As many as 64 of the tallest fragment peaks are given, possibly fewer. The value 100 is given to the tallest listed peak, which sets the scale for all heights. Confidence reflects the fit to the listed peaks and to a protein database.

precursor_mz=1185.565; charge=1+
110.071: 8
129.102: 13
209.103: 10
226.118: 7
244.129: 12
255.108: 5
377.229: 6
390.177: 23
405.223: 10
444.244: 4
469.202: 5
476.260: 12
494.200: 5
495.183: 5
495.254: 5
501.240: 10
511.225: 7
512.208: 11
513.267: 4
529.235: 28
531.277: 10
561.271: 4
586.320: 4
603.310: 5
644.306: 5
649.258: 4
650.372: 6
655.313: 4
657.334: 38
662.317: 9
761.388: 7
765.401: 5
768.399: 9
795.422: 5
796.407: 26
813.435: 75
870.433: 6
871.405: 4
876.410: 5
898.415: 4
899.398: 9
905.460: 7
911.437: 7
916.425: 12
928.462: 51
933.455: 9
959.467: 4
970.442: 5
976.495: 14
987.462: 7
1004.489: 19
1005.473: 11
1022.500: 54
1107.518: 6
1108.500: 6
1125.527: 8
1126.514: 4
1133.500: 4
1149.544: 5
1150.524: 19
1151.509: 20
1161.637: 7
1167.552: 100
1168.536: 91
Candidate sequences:
  QEDRPGLHAY - 0.99
Modified residues: none; Elemental formula: C51H76N16O17; Matched intensity: 59%; Cleavages seen: 6 of 9; Source protein: Lymphocyte-specific protein 1 (LSP1, P33241); Taxon: Homo sapiens; Measured neutral mass: 1184.558 Da
Interpreted peaks:
  110.071 Imm-H
  209.103 internal-HA
  390.177 y3
  405.223 internal-PGLH
  476.260 internal-PGLHA
  501.240 a4
  529.235 b4
  657.334 y6
  813.435 y7
  905.460 a8
  911.437 y8-NH3
  916.425 b8-NH3
  928.462 y8
  933.455 b8
  976.495 a9
  987.462 b9-NH3
  1004.489 b9
  1167.552 p-H2O
  1168.536 p-NH3

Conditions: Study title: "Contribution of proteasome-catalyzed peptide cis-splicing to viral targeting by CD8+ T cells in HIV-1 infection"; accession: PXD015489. Material from Homo sapiens was analysed. Conditions of this sample: strain: C8166; material: T cell line cells; treatment: uninfected; extract: HLA class I-bound peptides (W6/32 immunoprecipitation). The peptides went into the measurement without being digested by a protease. The data come from Orbitrap Fusion Lumos.